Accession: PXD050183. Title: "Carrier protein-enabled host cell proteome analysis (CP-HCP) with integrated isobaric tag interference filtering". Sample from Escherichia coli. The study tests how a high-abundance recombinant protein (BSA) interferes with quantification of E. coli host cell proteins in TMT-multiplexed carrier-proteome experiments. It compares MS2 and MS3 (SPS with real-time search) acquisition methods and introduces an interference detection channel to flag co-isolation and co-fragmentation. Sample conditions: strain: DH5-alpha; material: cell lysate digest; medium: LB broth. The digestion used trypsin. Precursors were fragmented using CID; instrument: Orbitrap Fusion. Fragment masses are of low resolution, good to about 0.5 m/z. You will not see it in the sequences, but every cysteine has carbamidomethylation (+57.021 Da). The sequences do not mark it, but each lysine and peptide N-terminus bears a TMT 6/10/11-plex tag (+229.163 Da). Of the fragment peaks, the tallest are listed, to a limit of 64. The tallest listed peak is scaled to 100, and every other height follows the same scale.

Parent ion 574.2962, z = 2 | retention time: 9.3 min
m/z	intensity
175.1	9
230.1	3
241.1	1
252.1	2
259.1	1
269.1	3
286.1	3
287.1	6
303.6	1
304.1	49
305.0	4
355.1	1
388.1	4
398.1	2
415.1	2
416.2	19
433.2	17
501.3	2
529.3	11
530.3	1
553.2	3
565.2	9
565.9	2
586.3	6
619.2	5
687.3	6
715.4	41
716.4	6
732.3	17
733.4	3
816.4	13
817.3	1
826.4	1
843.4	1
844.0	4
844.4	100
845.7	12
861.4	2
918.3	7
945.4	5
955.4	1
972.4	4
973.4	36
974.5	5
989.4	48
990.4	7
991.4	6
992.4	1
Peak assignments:
175.1,y1+ +R
304.1,y2+ +E
433.2,y3+ +E
619.2,y5+ +GE
732.3,y6+ +I
861.4,y7+ +E
416.2,b2+ +GE
529.3,b3+ +I
586.3,b4+ +G
715.4,b5+ +E
844.4,b6+ +E
973.4,b7+ +E
286.1,y2-H2O+
415.1,y3-H2O+
843.4,y7-H2O+
398.1,b2-H2O+
826.4,b6-H2O+
955.4,b7-H2O+
259.1,a1+
388.1,a2+
501.3,a3+
687.3,a5+
816.4,a6+
945.4,a7+
565.2,precursor-H2O++
530.3,b3+ M+1
716.4,b5+ M+1
733.4,y6+ M+1
974.5,b7+ M+1
Potential peptides:
* GEIGEEER (99%)
Formula: C44[13C]4H79N12[15N]O19 | Calculated monoisotopic mass: 1146.5720 Da | Bonds covered: 7 of 7 | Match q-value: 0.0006 | Protein: ATP synthase subunit beta (atpD, P0ABB6) | Order not fixed by the main ion series: none